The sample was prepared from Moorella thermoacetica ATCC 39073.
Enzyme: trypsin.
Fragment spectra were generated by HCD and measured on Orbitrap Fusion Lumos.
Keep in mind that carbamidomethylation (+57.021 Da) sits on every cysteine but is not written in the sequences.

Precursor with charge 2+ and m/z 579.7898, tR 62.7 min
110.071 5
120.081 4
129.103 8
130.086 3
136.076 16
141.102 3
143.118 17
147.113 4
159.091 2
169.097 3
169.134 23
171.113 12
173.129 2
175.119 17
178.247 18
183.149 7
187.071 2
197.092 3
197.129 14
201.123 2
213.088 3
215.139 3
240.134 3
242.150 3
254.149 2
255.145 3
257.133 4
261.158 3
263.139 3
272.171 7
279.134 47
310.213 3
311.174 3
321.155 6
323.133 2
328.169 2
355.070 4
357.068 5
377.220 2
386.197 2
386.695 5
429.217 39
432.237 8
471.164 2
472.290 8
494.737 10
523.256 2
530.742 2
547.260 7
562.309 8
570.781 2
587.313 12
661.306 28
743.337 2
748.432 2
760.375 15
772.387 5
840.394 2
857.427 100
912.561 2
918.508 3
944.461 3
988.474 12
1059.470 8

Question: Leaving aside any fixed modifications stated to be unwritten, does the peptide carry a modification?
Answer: No, none.

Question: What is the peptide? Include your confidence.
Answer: GIMPVNDAWR
Reliability: confident

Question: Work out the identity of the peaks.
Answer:
  143.118 a2+
  159.091 Imm-W
  169.134 internal-PV-CO
  171.113 b2+
  175.119 y1+
  187.071 internal-DA
  197.129 internal-PV
  311.174 internal-PVN
  328.169 internal-MPV
  429.217 y7++
  432.237 y3+
  494.737 y8++
  547.260 y4+
  570.781 prec-H2O++
  661.306 y5+
  760.375 y6+
  840.394 y7-NH3+
  857.427 y7+
  988.474 y8+

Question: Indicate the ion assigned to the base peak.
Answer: The peak at m/z 857.427 is y7+: the last 7 residues (PVNDAWR), charge 1+.